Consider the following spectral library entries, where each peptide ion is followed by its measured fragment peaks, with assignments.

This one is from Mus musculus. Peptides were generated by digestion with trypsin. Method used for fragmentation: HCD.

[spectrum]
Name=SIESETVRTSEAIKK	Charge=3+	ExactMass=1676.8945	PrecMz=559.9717
101.108,139 [K immonium]
102.055,357 [E immonium]
104.053,213
105.066,165
110.071,293
120.081,280
128.107,616
129.102,5317 [y1-H2O]
130.086,928 [y1-NH3]
136.076,949
143.118,691
147.113,1433 [y1]
157.097,144
171.113,161
173.128,9999 [a2]
189.087,202 [TS internal]
199.071,235 [ES-H2O internal]
201.123,1337 [b2]
207.113,139
217.082,170 [ES internal]
242.186,223 [IK internal]
257.197,313 [y2-H2O]
258.144,130
258.181,144 [y2-NH3]
262.139,149
275.207,1163 [y2]
381.685,369
434.224,139
459.328,175 [y4]
471.267,510
566.837,189 [y10++]
578.277,213
606.336,499
616.255,185
631.360,161 [y11++]
634.330,1462
661.369,167
665.310,424
674.875,722 [y12++]
675.348,168
691.343,169
719.419,659
730.391,525 [y13-H2O++]
739.396,1695 [y13++]
747.414,1329
762.362,942
818.487,339
833.399,243
846.481,296
876.477,173
889.524,208
890.419,180
961.455,258
1001.449,145
1019.463,426
1046.550,236
1072.490,162
1074.544,307
1090.500,787
1157.580,169
1175.590,663
1185.573,199
1203.584,768
1331.683,267
Match confidence: 99%

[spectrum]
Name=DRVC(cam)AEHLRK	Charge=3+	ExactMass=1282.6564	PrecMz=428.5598
102.055,2942 [E immonium]
110.072,9999 [H immonium]
112.087,666 [R-NH3 immonium]
115.087,708
116.017,1094
129.102,5541 [y1-H2O]
130.086,1878 [y1-NH3]
133.043,2386 [C(cam) immonium]
136.076,747
147.113,1933 [y1]
175.119,1584
213.135,1387
221.103,665
223.155,580 [HL-CO internal]
249.098,704 [EH-H2O internal]
251.150,874 [HL internal]
252.123,1274
253.166,773
255.109,2189 [b2-NH3]
266.121,509 [b4++]
267.109,506 [EH internal]
268.669,476 [y4-NH3++]
270.192,566 [LR internal]
272.135,2228 [b2]
277.182,2881 [y4++]
286.187,684 [y2-NH3]
288.203,3833
303.214,1042 [y2]
332.698,466 [y5-H2O++]
343.209,785 [a3]
347.518,521
354.177,502 [b3-NH3]
371.204,2383 [b3]
379.857,789
385.861,2081
388.230,961
390.217,809 [y9+++]
399.271,1004 [y3-NH3]
416.298,3855 [y3]
420.692,486
422.556,586 [parent-H2O+++]
422.886,893 [parent-NH3+++]
425.262,2946
434.690,507 [b7++]
440.225,1377
457.237,519 [y7++]
503.239,618 [a4]
520.774,494
531.234,2546 [b4]
536.293,612 [EHLR internal]
536.331,613 [y4-NH3]
553.357,3647 [y4]
554.304,691
574.277,2871 [a5]
578.286,638
580.342,456
588.291,485
602.271,2212 [b5]
616.286,491
625.341,514
682.398,929 [y5]
703.319,2264 [a6]
731.314,2683 [b6]
753.436,572 [y6]
Match confidence: 99%

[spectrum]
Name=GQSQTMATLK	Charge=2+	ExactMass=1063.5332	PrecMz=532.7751
101.071,1799 [Q immonium]
102.056,1202
105.066,2220
110.072,2876
112.087,1158
115.087,1970
120.081,3344
129.066,5014
129.103,9999 [y1-H2O]
130.086,7646 [y1-NH3]
136.076,1062
141.066,2342
147.113,9755 [y1]
152.034,3701
157.108,1098
167.056,2802
169.061,9604 [b2-NH3]
173.092,1391
185.092,1271
186.088,7289 [b2]
187.144,1266
197.129,1255
199.072,1632
212.103,1517
216.098,2524
217.133,1183
221.084,1232
225.043,4267
226.119,1316
233.096,1384
235.119,1523
238.082,1811
239.095,7753
255.109,1581 [b3-H2O]
259.156,1089
260.197,3625 [y2]
273.119,1276 [b3]
286.122,1154 [TMA-H2O internal]
299.062,2827
299.135,1622 [SQT-H2O internal]
304.131,1772 [TMA internal]
307.144,1457
315.203,1091
317.146,1533 [SQT internal]
361.245,3935 [y3]
387.169,1373
402.727,1810
411.733,2824
414.272,1445 [y4-H2O]
432.282,3466 [y4]
460.264,1190
468.275,5073
468.776,5424
499.287,2031
523.809,3613
551.265,1828
563.323,2812 [y5]
664.370,4992 [y6]
732.385,1232
733.400,1159
775.403,1294 [y7-NH3]
829.437,2375
861.450,1319 [y8-H2O]
879.461,5937 [y8]
Match confidence: 99%

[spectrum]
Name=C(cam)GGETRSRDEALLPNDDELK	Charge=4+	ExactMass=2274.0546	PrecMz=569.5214
102.055,2178 [E immonium]
110.072,2849
120.081,2243
127.050,1910
127.087,1446
129.102,8769 [y1-H2O]
130.086,5161 [y1-NH3]
133.043,1409 [a1]
136.076,3469
147.113,7123 [y1]
155.045,1461
159.091,819
167.081,808
171.092,845
172.072,3794
175.090,957
183.113,955
198.087,1289
201.124,1218
203.122,809
207.113,2303
212.103,1443 [PN internal]
215.139,1383 [EL-CO internal]
226.082,992
229.118,948
242.186,913 [y2-H2O]
243.109,2270
243.134,995 [EL internal]
245.077,1350 [DE internal]
246.181,2607
258.145,1189
260.197,2673 [y2]
281.125,2583
327.129,1526 [PND internal]
360.103,814 [DDE internal]
371.229,1048 [y3-H2O]
389.240,1101 [y3]
415.698,2018 [y7++]
425.130,1241
442.157,2079 [PNDD internal]
474.147,949 [NDDE internal]
504.267,1478 [y4]
510.220,2939 [b9++]
560.745,971
566.228,1103 [b10-NH3++]
571.200,1793 [PNDDE internal]
574.741,5419 [b10++]
596.263,1742
600.444,889
601.745,2298 [b11-NH3++]
610.260,6699 [b11++]
619.291,1489 [y5]
644.290,1079
644.792,1103
652.804,9999
656.290,990
658.291,1219 [b12-NH3++]
666.312,950
666.802,8417 [b12++]
709.346,3296
723.343,4165 [b13++]
733.335,2888 [y6]
813.360,820 [y7-NH3]
830.390,5253 [y7]
Match confidence: 99%

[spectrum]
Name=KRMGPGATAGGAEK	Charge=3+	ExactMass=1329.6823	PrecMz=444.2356
101.071,826 [GA-CO internal]
102.055,1247 [E immonium]
104.053,516 [M immonium]
127.087,1406 [GP-CO internal]
129.066,1006 [GA internal]
129.103,9999 [y1-H2O]
130.087,4084 [y1-NH3]
141.066,629
145.097,2768 [AT-CO internal]
147.113,5141 [y1]
155.082,1681 [GP internal]
173.092,1568 [AT internal]
186.088,1927 [AGG internal]
200.140,525
201.087,950 [AE internal]
212.103,644 [GPG internal]
226.119,578 [PGA internal]
229.130,1054
240.134,1183
244.166,678
247.148,471
257.125,1022 [AGGA internal]
258.109,535 [GAE internal]
258.145,2793 [y2-H2O]
263.152,486
268.177,887 [b2-NH3]
271.666,530
276.156,1930 [y2]
285.203,550 [b2]
287.135,589 [TAGG internal]
305.168,565 [b6-H2O++]
314.173,906 [b6++]
315.131,810 [GGAE internal]
327.182,1089
329.146,611
335.695,2580
340.162,520
347.193,1009 [y3]
349.692,1100 [b7++]
358.173,608
373.166,549
391.211,912 [b8-H2O++]
401.559,736
404.215,1964 [y4]
412.732,570
456.239,1423 [b4-NH3]
461.236,6899 [y5]
473.266,1260 [b4]
530.287,486
532.273,4494 [y6]
544.305,723
582.319,483
599.345,737 [a6]
601.325,544
610.313,1764 [b6-NH3]
627.341,1930 [b6]
633.321,2167 [y7]
653.358,996
670.382,3110 [a7]
681.351,588 [b7-NH3]
687.405,563
698.377,1857 [b7]
761.378,931 [y9]
781.415,648 [b8-H2O]
Match confidence: 99%